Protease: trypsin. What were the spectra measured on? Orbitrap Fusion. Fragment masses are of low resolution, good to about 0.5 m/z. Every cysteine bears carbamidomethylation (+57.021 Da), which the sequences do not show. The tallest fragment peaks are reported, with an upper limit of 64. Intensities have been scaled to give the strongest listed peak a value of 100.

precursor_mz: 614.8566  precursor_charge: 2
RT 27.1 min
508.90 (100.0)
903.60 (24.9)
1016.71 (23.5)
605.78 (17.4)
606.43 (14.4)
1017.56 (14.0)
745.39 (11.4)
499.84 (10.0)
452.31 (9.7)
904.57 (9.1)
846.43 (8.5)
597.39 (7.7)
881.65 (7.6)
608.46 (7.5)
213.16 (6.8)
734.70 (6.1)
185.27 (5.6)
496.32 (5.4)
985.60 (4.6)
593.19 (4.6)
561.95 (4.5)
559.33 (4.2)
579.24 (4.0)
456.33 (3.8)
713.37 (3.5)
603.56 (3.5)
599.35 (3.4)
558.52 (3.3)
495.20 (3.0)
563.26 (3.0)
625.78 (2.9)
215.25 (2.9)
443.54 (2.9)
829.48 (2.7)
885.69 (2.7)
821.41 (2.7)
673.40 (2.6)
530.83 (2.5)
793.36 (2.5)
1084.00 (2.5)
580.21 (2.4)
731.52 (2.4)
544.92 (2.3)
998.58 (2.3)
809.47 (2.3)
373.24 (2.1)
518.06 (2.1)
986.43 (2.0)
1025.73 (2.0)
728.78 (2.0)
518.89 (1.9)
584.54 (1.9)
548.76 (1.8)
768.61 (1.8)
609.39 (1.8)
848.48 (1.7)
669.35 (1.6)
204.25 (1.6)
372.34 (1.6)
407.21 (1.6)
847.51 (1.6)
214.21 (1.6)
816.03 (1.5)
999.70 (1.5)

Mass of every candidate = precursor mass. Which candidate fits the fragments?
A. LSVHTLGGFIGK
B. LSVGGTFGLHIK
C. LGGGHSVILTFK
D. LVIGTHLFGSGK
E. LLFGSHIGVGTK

(D)
The number of matched b and y ions is 4 for A, 1 for B, 3 for C, 15 for D and 3 for E.

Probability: 99%
Peak assignments: a2 = 185.27; y2 = 204.25; b2 = 213.16; y9(2+) = 452.31; a5 = 456.33; y5 = 495.20; y10-H2O(2+) = 499.84; y10(2+) = 508.90; y11(2+) = 558.52; b6-H2O = 603.56; prec-H2O(2+) = 605.78; y6 = 608.46; y6 isotope = 609.39; b7 = 734.70; y7 = 745.39; y8-NH3 = 829.48; y8 = 846.43; y8 isotope = 847.51; b8 = 881.65; y9-H2O = 885.69; y9 = 903.60; y9 isotope = 904.57; y10-H2O = 998.58; y10 = 1016.71; y10 isotope = 1017.56; b10 = 1025.73